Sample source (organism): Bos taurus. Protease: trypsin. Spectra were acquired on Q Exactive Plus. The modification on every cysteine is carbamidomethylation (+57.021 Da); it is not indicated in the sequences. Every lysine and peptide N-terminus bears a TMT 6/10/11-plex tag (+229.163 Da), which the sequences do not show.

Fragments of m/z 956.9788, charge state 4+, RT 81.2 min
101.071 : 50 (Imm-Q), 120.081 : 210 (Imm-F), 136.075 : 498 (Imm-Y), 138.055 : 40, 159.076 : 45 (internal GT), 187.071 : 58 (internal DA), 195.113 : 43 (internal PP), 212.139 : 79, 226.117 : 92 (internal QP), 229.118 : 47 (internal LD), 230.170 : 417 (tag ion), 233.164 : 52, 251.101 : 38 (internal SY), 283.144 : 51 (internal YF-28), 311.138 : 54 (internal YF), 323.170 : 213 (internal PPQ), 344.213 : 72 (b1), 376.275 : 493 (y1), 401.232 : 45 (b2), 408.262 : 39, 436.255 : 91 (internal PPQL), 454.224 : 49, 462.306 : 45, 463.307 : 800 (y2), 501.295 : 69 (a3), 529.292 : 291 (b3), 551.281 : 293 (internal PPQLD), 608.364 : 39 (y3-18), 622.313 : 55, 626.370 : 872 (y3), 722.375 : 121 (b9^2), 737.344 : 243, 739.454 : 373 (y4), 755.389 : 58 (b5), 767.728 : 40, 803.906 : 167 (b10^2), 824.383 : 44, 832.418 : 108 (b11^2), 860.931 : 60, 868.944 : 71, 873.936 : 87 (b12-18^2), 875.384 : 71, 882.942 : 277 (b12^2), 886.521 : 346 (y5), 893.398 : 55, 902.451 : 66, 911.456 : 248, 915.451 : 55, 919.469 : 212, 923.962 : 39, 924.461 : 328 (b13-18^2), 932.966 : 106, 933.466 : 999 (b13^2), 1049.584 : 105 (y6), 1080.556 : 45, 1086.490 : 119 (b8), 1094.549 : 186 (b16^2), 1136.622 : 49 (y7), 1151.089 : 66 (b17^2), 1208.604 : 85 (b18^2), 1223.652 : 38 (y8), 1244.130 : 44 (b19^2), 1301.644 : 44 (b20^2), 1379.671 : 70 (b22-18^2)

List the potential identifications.
NGQPESEDKYGTTPPQLDADSSYFLYSK [99%]

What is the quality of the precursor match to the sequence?
m/z calculated: 956.9832. Resulting error: -4.6 ppm.

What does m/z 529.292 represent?
Ion: b3. m/z: 529.292. Corresponds to the first 3 residues (NGQ), charge 1+.

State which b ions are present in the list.
b1, b2, b3, b5, b8, b9, b10, b11, b12, b13, b16, b17, b18, b19 and b20.

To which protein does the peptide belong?
Ig-like domain-containing protein (A0A3Q1M3L6), residues 290 to 317.